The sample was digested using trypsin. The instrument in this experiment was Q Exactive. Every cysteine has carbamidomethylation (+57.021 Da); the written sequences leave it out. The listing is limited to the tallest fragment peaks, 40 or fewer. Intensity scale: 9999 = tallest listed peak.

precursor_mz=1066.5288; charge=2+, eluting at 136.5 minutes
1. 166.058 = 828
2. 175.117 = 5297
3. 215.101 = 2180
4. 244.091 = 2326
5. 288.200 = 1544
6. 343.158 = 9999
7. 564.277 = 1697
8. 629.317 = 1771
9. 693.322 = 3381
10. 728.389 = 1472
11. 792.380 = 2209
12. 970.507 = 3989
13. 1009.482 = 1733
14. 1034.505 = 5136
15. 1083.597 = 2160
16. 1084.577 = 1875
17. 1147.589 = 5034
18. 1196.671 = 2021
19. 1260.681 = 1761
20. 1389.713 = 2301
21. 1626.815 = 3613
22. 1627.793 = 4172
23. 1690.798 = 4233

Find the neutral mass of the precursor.
That works out to 2131.043 Da: (m/z − 1.00728) × 2.

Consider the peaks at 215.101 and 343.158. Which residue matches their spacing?
That is a gap of 128.057, so it matches glutamine (Q) (residue mass 128.059).

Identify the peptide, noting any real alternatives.
VDQVDDAELLELVEM[Oxidation]EIR, probability 99%

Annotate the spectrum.
175.117 (y1); 215.101 (b2); 244.091 (internal DQ); 288.200 (y2); 343.158 (b3); 564.277 (y4); 629.317 (y5-CH4SO); 693.322 (y5); 728.389 (y6-CH4SO); 792.380 (y6); 970.507 (y8-CH4SO); 1034.505 (y8); 1083.597 (y9-CH4SO); 1147.589 (y9); 1196.671 (y10-CH4SO); 1260.681 (y10); 1389.713 (y11); 1626.815 (y14-CH4SO); 1690.798 (y14)

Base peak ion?
The ion b3 gives the peak at m/z 343.158; it corresponds to the first 3 residues (VDQ), charge 1+.

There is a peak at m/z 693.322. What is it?
The signal at m/z 693.322 is annotated y5: the last 5 residues (EMEIR), charge 1+.